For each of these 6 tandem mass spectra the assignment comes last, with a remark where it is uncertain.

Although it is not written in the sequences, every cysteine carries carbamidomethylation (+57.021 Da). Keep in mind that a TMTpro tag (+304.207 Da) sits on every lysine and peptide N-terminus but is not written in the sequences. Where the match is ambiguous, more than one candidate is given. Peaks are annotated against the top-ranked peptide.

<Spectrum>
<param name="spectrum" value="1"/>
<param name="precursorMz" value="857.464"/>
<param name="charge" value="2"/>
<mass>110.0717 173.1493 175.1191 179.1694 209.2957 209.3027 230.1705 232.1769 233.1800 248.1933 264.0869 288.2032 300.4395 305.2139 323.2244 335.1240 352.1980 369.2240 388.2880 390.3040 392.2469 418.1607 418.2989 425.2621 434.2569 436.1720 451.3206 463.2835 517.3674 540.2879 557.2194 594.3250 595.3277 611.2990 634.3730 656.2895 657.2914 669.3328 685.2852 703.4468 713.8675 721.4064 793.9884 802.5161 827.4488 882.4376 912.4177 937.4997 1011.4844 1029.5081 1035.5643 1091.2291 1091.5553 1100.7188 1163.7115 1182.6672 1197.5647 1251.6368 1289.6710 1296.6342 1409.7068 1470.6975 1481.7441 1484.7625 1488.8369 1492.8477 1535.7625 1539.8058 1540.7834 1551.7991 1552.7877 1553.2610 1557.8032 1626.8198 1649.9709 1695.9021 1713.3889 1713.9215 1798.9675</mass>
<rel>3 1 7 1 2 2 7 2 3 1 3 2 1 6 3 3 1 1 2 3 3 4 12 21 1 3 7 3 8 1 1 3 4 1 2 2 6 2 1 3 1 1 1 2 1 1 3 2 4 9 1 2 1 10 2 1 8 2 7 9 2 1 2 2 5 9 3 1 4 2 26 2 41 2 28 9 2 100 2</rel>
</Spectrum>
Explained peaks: {"precursor": 1713.9215, "y3": 425.2621, "b1": 418.2989, "y10": 1296.6342, "y9": 1197.5647, "b2": 517.3674, "y1": 175.1191, "b8": 1289.6710, "cleaved tag": 305.2139, "y8": 1011.4844, "Imm-H": 110.0717, "b3": 703.4468, "y7": 912.4177, "a1": 390.3040, "b4": 802.5161, "y5": 669.3328, "y2": 288.2032, "b9-NH3": 1409.7068, "y4": 540.2879, "b9^2": 713.8675, "b10": 1539.8058}
Shortlist: {"LVWVNEEDHLR": "confident"}
Modified residues: only the fixed ones
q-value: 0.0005
Termini: one end was not made by the enzyme

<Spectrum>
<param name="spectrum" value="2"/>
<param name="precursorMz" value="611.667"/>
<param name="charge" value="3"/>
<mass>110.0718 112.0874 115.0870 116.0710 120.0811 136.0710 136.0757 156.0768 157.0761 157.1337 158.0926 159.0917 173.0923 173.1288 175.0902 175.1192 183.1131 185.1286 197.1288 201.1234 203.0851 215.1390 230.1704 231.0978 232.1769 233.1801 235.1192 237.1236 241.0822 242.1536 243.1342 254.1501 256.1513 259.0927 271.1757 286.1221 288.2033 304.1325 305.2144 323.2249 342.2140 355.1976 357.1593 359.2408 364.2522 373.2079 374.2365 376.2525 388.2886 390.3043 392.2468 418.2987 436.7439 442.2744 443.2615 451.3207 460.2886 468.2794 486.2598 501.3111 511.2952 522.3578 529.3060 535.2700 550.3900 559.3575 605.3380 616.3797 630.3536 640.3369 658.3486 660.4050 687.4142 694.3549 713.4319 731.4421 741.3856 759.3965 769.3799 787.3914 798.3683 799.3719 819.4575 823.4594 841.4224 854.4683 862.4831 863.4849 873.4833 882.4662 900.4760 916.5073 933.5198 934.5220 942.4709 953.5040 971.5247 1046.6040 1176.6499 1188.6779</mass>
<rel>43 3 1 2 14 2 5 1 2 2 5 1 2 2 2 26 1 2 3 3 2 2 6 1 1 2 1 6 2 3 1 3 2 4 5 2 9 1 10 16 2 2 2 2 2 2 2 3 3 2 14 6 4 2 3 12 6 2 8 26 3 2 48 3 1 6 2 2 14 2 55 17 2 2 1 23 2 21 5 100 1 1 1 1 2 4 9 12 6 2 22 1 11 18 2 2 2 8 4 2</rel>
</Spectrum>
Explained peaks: {"b4": 787.3914, "b3": 658.3486, "b2": 529.3060, "Imm-H": 110.0718, "a2": 501.3111, "y1": 175.1192, "y7": 731.4421, "b5": 900.4760, "a4": 759.3965, "y6": 660.4050, "a3": 630.3536, "b1": 392.2468, "y9": 933.5198, "cleaved tag": 305.2144, "y8": 862.4831, "y2": 288.2033, "y10": 1046.6040, "b6^2": 486.2598, "y5": 559.3575, "y4": 460.2886, "y1-NH3": 158.0926, "y2-NH3": 271.1757, "b4-H2O": 769.3799, "EE internal": 259.0927, "y4-NH3": 443.2615, "b2-H2O": 511.2952, "TV internal": 201.1234, "Imm-R-NH3": 112.0874, "AM internal": 203.0851, "y3": 359.2408, "AT internal": 173.0923, "a1": 364.2522, "b5-H2O": 882.4662, "TV-CO internal": 173.1288, "y3-NH3": 342.2140, "b2-H2O^2": 256.1513, "EE-H2O internal": 241.0822, "IA internal": 185.1286, "EI-CO internal": 215.1390, "b3-H2O": 640.3369, "IA-CO internal": 157.1337, "ATVT internal": 373.2079, "b6-H2O": 953.5040, "y4-H2O": 442.2744, "AM-CO internal": 175.0902, "MAT-H2O internal": 286.1221, "MAT internal": 304.1325, "y7-H2O": 713.4319, "EE-CO internal": 231.0978, "TV-H2O internal": 183.1131, "EI internal": 243.1342}
Shortlist: {"SHEEIAMATVTALR": "confident"}
Modified residues: only the fixed ones
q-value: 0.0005
Protein match: Fructose-bisphosphate aldolase A (ALDOA, P04075)
Species: Homo sapiens
Termini: one end was not made by the enzyme

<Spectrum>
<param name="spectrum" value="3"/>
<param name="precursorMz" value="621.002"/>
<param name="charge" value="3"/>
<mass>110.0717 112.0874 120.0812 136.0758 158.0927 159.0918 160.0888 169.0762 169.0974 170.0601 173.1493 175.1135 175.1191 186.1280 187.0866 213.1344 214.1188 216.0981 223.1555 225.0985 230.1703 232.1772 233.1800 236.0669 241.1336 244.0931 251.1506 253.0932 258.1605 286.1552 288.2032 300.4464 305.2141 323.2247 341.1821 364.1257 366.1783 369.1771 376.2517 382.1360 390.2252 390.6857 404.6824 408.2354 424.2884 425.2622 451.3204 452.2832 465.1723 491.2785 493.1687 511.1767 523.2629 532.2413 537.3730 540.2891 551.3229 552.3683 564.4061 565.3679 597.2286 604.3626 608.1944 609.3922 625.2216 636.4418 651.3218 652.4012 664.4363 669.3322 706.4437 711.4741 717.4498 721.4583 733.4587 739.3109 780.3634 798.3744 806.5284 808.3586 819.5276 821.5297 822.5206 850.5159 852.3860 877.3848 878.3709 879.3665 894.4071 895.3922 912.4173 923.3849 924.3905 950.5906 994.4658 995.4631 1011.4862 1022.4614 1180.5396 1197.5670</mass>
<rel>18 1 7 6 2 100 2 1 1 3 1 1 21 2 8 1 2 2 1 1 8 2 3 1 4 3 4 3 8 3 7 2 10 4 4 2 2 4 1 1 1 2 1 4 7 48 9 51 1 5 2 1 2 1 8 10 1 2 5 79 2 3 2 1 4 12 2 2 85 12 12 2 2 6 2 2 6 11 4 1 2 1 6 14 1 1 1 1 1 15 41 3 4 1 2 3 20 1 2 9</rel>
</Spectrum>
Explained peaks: {"Imm-W": 159.0918, "b3": 664.4363, "b2": 565.3679, "b1": 452.2832, "y3": 425.2622, "y7": 912.4173, "y1": 175.1191, "y8": 1011.4862, "Imm-H": 110.0717, "y7-NH3": 895.3922, "b4": 850.5159, "y5": 669.3322, "a3": 636.4418, "y6": 798.3744, "cleaved tag": 305.2141, "y4": 540.2891, "y9": 1197.5670, "VW-CO internal": 258.1605, "a2": 537.3730, "a1": 424.2884, "y2": 288.2032, "Imm-F": 120.0812, "y6-H2O": 780.3634, "a4": 822.5206, "HL internal": 251.1506, "y3-NH3": 408.2354, "DH internal": 253.0932, "VW internal": 286.1552, "NE internal": 244.0931, "y9-NH3": 1180.5396, "y8-NH3": 994.4658, "y4-NH3": 523.2629, "y1-NH3": 158.0927, "NE-CO internal": 216.0981, "EDH-H2O internal": 364.1257, "y5-H2O": 651.3218, "y6-H2O^2": 390.6857, "VN internal": 214.1188, "DHL internal": 366.1783, "HL-CO internal": 223.1555, "DH-CO internal": 225.0985, "y7-H2O": 894.4071, "EDH internal": 382.1360, "y3^2": 213.1344, "Imm-R-NH3": 112.0874, "EEDH internal": 511.1767}
Shortlist: {"FLVWVNEEDHLR": "confident"}
Modified residues: only the fixed ones
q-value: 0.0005
Termini: one end was not made by the enzyme

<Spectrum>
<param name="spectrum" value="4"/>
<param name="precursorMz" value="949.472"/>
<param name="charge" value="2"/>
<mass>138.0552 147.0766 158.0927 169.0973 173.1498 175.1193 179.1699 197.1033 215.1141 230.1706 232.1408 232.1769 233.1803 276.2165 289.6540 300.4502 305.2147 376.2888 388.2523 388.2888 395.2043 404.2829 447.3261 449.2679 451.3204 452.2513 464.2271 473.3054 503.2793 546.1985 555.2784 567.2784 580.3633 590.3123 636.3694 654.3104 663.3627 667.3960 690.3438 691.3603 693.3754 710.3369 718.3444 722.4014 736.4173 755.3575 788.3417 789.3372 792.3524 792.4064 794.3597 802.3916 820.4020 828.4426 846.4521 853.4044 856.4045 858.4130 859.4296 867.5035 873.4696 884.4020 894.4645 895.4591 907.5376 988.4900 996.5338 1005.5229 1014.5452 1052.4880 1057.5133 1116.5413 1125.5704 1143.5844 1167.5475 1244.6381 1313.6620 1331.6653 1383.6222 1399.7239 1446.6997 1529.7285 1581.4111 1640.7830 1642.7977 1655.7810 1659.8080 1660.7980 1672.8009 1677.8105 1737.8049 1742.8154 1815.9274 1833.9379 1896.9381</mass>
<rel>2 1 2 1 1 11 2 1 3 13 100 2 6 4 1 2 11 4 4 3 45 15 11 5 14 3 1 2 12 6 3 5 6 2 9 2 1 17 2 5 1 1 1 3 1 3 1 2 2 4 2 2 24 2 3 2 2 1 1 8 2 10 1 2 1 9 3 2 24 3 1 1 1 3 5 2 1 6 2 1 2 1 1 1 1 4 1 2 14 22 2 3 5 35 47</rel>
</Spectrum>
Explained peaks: none
Shortlist: unassigned

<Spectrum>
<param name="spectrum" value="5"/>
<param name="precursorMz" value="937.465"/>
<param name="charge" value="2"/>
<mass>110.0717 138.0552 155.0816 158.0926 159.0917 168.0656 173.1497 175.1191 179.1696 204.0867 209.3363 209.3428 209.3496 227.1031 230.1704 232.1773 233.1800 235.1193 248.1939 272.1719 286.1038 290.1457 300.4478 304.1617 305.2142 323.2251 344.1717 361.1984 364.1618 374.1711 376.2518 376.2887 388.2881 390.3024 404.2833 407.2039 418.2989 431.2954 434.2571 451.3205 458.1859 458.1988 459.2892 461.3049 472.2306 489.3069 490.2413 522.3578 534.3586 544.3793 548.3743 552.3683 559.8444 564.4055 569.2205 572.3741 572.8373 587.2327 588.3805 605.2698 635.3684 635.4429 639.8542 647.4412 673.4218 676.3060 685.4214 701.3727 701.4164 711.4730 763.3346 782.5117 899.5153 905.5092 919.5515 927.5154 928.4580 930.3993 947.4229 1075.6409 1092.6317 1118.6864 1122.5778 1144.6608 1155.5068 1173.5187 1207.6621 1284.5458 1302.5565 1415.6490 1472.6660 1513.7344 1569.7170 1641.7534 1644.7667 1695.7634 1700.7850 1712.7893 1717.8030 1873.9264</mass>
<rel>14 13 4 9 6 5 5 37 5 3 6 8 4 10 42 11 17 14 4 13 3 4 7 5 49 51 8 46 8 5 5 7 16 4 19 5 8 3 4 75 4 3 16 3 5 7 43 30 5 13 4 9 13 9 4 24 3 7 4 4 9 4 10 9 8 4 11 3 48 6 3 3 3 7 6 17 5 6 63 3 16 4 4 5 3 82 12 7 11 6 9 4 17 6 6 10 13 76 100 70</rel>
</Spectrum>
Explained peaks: {"y10": 1173.5187, "precursor": 1873.9264, "y8": 947.4229, "cleaved tag": 305.2142, "b4": 701.4164, "y2": 361.1984, "y3": 490.2413, "y1": 175.1191, "b3": 572.3741, "b6": 927.5154, "b2": 459.2892, "a3": 544.3793, "y11": 1302.5565, "y13": 1472.6660, "y1-NH3": 158.0926, "a4": 673.4218, "y2-NH3": 344.1717, "PSSADE internal": 587.2327, "y11-H2O": 1284.5458, "Imm-W": 159.0917, "y12": 1415.6490, "y8-NH3": 930.3993, "y3-H2O": 472.2306, "precursor-H2O^2": 928.4580, "y4": 605.2698, "b12": 1513.7344, "PSSAD internal": 458.1859, "y5": 676.3060, "a2": 431.2954, "y6": 763.3346, "y10-H2O": 1155.5068, "a6": 899.5153}
Shortlist: {"PGLEPEPSSADEWR": "confident"}
Modified residues: only the fixed ones
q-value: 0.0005
Protein match: Sorbin and SH3 domain-containing protein 1 (SORBS1, Q9BX66)
Species: Homo sapiens

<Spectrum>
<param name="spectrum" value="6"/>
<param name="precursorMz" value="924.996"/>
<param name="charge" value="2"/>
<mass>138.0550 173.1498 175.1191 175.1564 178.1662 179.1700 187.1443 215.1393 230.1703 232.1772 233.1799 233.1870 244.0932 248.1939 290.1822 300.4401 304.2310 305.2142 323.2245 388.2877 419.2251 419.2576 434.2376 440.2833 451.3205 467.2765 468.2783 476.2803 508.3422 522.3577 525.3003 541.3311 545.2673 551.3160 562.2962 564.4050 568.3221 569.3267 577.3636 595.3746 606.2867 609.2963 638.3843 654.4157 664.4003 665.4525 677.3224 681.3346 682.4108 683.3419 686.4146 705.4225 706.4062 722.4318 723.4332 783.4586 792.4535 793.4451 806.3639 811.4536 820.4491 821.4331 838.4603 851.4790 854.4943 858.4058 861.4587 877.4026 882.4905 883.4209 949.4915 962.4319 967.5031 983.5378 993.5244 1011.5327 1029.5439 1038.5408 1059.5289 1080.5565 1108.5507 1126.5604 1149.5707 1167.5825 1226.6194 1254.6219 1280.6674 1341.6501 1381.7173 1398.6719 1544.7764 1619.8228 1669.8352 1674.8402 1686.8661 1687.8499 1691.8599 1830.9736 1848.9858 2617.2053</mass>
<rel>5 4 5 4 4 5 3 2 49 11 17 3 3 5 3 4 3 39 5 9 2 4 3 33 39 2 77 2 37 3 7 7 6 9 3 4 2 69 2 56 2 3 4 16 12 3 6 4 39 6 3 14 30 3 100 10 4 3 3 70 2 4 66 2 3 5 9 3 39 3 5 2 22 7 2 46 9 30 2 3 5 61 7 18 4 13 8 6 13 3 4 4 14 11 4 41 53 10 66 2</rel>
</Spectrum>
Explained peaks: {"y4": 723.4332, "b1": 468.2783, "b4": 811.4536, "b2": 569.3267, "precursor": 1848.9858, "y5": 838.4603, "b7": 1126.5604, "y3": 595.3746, "b6": 1011.5327, "b3": 682.4108, "y1": 451.3205, "cleaved tag": 305.2142, "b5": 882.4905, "y2": 508.3422, "a1": 440.2833, "y4-NH3": 706.4062, "y7": 1038.5408, "y6": 967.5031, "y8": 1167.5825, "a3": 654.4157, "y4-H2O": 705.4225, "y10": 1381.7173, "b8": 1254.6219, "b3-H2O": 664.4003, "a4": 783.4586, "b2-H2O": 551.3160, "y9": 1280.6674, "a6": 983.5378, "y8-H2O": 1149.5707, "a2": 541.3311, "b9": 1341.6501, "y6-H2O": 949.4915, "b7-H2O": 1108.5507, "y5-NH3": 821.4331, "a8": 1226.6194, "a5": 854.4943, "b10": 1398.6719, "b4-H2O": 793.4451, "N[+0.9840]Q internal": 244.0932, "TI-CO internal": 187.1443, "y5-H2O": 820.4491, "y3-H2O": 577.3636, "TI internal": 215.1393, "b6-H2O": 993.5244}
Shortlist: {"YTIEAEN[+0.9840]QSGK": "confident"}
Modified residues: deamidation on N7
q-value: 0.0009
Protein match: Titin (TTN, Q8WZ42)
Species: Homo sapiens

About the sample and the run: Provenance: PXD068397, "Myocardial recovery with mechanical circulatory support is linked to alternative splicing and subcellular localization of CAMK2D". Source species: Homo sapiens. Digestion protease: trypsin. Spectra from Q Exactive HF-X. The software merged each recognised isotope cluster into one peak at charge 1.